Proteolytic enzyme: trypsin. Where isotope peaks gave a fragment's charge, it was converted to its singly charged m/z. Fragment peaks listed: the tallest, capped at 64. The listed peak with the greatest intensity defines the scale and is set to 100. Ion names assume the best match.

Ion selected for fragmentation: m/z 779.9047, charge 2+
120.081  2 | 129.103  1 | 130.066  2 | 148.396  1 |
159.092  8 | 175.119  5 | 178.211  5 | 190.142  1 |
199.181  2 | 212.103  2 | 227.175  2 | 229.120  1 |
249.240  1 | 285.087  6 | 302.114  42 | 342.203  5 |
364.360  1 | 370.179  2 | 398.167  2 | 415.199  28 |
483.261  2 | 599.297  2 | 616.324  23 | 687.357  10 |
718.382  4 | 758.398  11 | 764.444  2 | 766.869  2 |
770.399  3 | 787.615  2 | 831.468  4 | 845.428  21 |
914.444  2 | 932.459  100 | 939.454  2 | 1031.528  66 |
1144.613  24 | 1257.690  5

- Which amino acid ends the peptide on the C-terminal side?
  Arginine, symbol R.

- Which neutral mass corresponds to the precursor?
  That works out to 1557.795 Da: (m/z − 1.00728) × 2.

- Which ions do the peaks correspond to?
  175.119	y1
616.324	y5
687.357	y6
758.398	y7
845.428	y8
932.459	y9
1031.528	y10
1144.613	y11
1257.690	y12
302.114	b2
415.199	b3
599.297	y5-NH3
914.444	y9-H2O
199.181	internal LL-CO
227.175	internal LL
229.120	internal DL
342.203	internal DLL
159.092	imm(W)

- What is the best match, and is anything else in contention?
  - WDLLVSSAAPASWR, secure

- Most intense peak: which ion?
  The ion at m/z 932.459 is y9, corresponding to the last 9 residues (SSAAPASWR), charge 1+.

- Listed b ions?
  b2 and b3.